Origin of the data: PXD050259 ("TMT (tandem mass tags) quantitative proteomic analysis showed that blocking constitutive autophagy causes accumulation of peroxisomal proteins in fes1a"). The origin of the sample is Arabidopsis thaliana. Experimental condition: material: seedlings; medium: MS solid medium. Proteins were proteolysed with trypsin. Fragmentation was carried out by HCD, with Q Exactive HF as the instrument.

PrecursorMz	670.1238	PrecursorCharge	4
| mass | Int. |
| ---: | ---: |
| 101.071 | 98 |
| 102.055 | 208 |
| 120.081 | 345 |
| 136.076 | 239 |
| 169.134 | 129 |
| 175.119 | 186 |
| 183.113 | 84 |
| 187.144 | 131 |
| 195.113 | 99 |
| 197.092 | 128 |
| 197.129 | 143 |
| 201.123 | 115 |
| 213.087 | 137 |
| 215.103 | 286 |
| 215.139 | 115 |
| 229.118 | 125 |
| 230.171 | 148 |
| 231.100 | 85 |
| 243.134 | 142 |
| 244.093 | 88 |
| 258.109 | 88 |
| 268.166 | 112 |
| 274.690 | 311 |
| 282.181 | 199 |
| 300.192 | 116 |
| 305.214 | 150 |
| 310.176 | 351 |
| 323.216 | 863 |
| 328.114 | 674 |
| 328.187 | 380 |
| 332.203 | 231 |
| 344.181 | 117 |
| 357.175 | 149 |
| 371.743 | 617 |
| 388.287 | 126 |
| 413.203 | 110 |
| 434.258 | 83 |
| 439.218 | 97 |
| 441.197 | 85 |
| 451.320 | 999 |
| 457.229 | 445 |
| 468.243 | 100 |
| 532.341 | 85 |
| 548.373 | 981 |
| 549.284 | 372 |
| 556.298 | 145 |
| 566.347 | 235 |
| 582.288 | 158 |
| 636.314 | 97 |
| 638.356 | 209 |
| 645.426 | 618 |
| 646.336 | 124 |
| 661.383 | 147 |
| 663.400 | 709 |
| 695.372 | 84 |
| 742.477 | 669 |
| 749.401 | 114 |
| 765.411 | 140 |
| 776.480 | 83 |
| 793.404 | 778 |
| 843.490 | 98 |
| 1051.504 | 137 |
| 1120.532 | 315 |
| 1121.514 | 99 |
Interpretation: [+42.0106]-ATIEVEQVTPVAAENIEVPPPK[+304.2071]
Conf.: very likely
Alternative assignments: n/a
Calculated mass: 2676.4547 Da
Bond coverage: 8 of 21
Precursor neutral mass: 2676.466 Da
Order not fixed by the main ion series: A1-T2, E6-V18
Explained peaks:
ion	m/z
y1 +K[+304.2071]	451.320
y2 +P	548.373
y2 2+	274.690
y3 +P	645.426
y3 2+	323.216
y4 +P	742.477
y4 2+	371.743
b2 +[+42.0106]-AT	215.103
b3 +I	328.187
b4 +E	457.229
b5 +V	556.298
b2-H2O	197.092
b3-H2O	310.176
b4-H2O	439.218
a3	300.192
int(PV-CO)	169.134
int(VT-H2O)	183.113
int(TI-CO)	187.144
int(PP)	195.113
int(PV)	197.129
int(VT)	201.123
int(TI)	215.139
int(EV)	229.118
int(IE)	243.134
int(EN)	244.093
int(EQ)	258.109
int(PVA)	268.166
int(TIE)	344.181
int(VEQ)	357.175
int(PVAAE)	468.243
int(PVAAEN)	582.288
immonium Q	101.071
immonium E	102.055
cleaved tag	305.214